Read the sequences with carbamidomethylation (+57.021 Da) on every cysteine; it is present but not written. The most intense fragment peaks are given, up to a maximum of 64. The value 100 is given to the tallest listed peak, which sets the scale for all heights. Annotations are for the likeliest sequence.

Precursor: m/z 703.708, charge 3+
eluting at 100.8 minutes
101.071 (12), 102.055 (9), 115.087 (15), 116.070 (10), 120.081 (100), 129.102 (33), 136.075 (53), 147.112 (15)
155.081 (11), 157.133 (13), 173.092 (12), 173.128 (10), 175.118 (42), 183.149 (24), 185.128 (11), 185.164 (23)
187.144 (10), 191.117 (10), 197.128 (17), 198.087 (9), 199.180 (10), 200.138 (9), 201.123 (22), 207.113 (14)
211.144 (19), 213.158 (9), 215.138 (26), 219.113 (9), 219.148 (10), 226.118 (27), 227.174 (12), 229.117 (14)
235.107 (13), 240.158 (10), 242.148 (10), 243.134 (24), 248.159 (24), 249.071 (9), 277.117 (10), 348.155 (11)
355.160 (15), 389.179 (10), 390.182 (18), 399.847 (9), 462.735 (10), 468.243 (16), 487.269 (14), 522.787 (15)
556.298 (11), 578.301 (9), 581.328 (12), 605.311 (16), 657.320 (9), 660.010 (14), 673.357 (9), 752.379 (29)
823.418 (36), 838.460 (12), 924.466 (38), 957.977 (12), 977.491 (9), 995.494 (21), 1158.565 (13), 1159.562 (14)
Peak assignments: no ion series assigned
Assignment: unidentified
Observed mass: 2108.102 Da

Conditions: Proteolysis was carried out with trypsin. Instrument = Q Exactive HF.